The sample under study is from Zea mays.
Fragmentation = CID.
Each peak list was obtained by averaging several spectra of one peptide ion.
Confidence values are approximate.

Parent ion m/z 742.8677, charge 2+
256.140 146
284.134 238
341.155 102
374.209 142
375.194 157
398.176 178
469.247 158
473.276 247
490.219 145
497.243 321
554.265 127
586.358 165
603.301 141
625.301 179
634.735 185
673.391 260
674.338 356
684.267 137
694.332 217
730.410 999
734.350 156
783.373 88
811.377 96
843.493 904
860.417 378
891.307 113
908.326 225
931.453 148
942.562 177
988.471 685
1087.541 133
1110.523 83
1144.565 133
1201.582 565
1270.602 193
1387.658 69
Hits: {"PWGGVGAWALDAER": 0.99}
PTMs: none | Formula: C68H97N19O19 | Explained intensity: 57% | Bonds covered: 11 of 13
Assignments:
988.471  y(9)
1201.582  y(12)
860.417  y(7)
674.338  y(6)
497.243  b(5)
284.134  b(2)
694.332  y(13)++
625.301  b(7)
398.176  b(4)
469.247  a(5)
375.194  y(3)
734.350  precursor-NH3++
931.453  y(8)
256.140  a(2)
490.219  y(4)
603.301  y(5)
1144.565  y(11)
1087.541  y(10)
554.265  b(6)
341.155  b(3)
811.377  b(8)
783.373  a(8)
1110.523  b(11)
1387.658  y(13)